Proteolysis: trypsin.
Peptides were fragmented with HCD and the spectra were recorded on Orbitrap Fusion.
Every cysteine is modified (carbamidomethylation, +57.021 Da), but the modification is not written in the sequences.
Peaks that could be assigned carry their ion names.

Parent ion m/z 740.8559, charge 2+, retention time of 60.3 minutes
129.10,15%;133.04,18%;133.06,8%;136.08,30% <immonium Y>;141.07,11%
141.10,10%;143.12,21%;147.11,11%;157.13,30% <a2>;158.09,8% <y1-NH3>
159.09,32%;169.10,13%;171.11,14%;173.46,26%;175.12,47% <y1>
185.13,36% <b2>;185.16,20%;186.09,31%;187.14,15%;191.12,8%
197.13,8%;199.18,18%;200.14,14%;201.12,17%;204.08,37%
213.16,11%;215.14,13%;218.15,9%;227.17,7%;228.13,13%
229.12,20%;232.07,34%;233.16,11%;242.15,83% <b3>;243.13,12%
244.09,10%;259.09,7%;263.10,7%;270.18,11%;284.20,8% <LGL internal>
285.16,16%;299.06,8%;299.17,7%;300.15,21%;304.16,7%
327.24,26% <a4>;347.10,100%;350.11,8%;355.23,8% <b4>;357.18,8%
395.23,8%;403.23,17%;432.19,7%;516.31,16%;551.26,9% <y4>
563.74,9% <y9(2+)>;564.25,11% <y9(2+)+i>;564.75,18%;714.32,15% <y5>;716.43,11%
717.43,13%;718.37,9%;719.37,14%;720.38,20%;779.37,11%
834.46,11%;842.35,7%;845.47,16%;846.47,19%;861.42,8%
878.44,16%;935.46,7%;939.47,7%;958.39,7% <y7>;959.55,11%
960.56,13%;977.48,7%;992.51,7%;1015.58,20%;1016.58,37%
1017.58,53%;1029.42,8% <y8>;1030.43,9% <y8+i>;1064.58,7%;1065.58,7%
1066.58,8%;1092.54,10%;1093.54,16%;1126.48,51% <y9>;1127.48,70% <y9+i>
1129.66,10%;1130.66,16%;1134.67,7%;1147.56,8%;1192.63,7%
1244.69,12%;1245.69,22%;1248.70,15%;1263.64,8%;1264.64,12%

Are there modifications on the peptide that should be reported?
Nope.

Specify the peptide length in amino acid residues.
13 residues.

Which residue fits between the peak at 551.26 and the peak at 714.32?
The two peaks differ by 163.06; this matches tyrosine (Y), residue mass 163.06.

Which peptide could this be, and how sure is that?
ALGLPAEDYFNDR [high]